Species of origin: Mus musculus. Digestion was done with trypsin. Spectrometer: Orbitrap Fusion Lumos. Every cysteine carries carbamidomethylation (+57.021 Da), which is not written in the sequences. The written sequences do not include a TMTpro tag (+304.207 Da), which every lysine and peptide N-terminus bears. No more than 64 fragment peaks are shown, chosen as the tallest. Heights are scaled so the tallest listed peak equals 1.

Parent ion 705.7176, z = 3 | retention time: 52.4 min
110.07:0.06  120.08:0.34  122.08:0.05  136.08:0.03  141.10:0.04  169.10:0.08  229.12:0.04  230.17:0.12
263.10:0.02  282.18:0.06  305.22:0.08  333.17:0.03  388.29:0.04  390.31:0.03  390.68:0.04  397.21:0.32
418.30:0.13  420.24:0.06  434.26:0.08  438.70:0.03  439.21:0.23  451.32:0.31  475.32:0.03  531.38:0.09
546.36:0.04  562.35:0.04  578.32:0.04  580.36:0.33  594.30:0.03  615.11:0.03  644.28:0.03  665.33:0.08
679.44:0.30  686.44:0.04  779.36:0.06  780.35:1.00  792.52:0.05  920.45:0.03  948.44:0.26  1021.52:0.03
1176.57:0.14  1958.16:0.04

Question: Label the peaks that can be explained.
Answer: y1 (451.32) | y2 (580.36) | y3 (679.44) | y4 (792.52) | b1 (434.26) | b2 (594.30) | b3 (665.33) | b4 (780.35) | b6 (948.44) | b8 (1176.57) | y2-H2O (562.35) | a6 (920.45) | int(PA-CO) (141.10) | int(PA) (169.10) | int(LD) (229.12) | int(DF) (263.10) | int(PAL) (282.18) | int(DPAL) (397.21) | imm(F) (120.08) | intact tag (305.22)

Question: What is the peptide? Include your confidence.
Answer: ECADPALDFLVEK
Match probability: 99%